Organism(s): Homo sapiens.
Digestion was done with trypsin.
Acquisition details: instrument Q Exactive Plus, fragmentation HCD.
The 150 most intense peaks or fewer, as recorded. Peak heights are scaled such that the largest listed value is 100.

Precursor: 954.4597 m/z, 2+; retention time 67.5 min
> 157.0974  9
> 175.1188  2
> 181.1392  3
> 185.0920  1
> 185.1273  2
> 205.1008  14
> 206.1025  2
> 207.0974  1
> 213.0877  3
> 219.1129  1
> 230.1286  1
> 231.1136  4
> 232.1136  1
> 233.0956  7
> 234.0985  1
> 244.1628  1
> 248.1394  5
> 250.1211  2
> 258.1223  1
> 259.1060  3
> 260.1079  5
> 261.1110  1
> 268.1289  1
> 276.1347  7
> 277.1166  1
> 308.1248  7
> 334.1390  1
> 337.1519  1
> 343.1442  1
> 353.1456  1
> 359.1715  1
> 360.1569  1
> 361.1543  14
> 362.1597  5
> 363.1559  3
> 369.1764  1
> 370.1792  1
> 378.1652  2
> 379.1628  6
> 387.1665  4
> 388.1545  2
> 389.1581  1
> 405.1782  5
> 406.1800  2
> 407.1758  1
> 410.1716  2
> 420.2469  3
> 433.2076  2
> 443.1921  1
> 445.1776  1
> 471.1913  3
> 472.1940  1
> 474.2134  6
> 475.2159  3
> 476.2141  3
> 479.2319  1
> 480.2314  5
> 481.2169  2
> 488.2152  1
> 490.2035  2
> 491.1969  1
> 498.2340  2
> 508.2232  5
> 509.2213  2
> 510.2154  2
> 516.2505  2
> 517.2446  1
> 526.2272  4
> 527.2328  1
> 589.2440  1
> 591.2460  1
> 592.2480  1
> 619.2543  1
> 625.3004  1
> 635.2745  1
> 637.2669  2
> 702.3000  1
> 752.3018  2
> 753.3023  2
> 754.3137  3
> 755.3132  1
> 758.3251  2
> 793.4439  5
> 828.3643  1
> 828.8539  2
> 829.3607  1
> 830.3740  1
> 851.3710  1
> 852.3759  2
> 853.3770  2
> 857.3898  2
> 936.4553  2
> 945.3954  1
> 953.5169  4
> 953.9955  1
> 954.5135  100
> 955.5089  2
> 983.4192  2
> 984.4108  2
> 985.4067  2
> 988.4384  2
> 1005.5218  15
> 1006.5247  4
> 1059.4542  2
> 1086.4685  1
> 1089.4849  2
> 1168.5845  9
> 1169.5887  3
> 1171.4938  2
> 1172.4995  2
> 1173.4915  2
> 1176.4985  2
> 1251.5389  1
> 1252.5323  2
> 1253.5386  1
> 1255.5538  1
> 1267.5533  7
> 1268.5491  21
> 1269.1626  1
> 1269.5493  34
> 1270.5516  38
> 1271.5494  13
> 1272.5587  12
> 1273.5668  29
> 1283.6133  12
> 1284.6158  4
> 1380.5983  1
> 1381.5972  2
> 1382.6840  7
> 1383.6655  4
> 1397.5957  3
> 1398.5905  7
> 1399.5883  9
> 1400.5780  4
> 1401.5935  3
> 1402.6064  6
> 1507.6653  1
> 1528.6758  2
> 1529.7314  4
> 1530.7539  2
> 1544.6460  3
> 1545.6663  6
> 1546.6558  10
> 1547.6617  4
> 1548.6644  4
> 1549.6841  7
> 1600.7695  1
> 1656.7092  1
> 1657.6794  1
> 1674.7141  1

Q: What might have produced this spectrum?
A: SGYAFVDYPDQNWAIR(+6.02) (prob. 99%)

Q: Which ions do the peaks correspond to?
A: y8 = 1005.5218, b4-H2O = 361.1543, y10 = 1283.6133, y9 = 1168.5845, y11 = 1382.6840, b3 = 308.1248, b4 = 379.1628, y6 = 793.4439, b4-H2O iso1 = 362.1597, b5-H2O = 508.2232, y8 iso1 = 1006.5247, y10 iso1 = 1284.6158, b5 = 526.2272, y12 = 1529.7314, y9 iso1 = 1169.5887, int VDYP = 475.2159, y1 = 181.1392, int VDY = 378.1652, a5 = 498.2340, int AFVD = 433.2076, y13 = 1600.7695, b5 iso1 = 527.2328, b6 = 625.3004